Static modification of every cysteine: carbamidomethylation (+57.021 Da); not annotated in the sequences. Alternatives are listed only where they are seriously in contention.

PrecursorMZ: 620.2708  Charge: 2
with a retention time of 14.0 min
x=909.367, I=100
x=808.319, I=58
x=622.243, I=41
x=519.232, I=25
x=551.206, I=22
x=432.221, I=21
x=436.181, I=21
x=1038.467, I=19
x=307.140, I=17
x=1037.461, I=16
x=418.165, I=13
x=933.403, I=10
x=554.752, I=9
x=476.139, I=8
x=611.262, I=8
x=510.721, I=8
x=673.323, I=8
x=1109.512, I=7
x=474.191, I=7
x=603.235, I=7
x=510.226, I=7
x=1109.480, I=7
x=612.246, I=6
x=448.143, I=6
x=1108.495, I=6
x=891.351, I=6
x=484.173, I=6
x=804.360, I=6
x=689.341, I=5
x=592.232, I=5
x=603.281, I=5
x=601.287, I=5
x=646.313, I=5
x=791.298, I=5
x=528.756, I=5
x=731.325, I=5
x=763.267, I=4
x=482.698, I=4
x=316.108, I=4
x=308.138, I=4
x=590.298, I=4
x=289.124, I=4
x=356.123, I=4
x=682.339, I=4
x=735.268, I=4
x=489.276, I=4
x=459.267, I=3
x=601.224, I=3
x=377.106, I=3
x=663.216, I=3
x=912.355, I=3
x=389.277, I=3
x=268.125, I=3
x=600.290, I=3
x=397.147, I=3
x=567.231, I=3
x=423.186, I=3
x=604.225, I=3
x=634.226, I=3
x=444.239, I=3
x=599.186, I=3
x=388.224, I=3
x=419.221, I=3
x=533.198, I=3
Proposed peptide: MAKTWADECK
Match confidence: 99%
PTMs: only the fixed ones
Molecular formula: C52H82N14O17S2
Calculated mass: 1238.5424 Da
Share of listed intensity explained: 71%
Backbone bonds with an ion: 8 of 9
Stretches of unproven order: C9-K10
Peak identities: y2 +CK 307.14 | y3 +E 436.18 | y4 +D 551.21 | y5 +A 622.24 | y6 +W 808.32 | y7 +T 909.37 | y8 +K 1037.46 | y8^2 519.23 | y9 +A 1108.50 | y9^2 554.75 | b4 432.22 | b6 +WA 689.34 | b7 +D 804.36 | b8 +E 933.40 | y4-H2O 533.20 | y6-NH3 791.30 | y7-H2O 891.35 | y8-H2O^2 510.23 | y8-NH3^2 510.72 | b5-H2O 600.29 | precursor-H2O^2 611.26 | int. ADE 316.11 | int. TWAD 474.19 | int. ADEC 476.14 | y8+i 1038.47

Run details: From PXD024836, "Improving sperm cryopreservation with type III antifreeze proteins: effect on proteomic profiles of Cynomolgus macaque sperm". Recorded for this sample: organism: Macaca fascicularis; material: sperm. Proteolysis: trypsin. Acquisition instrument: timsTOF Pro.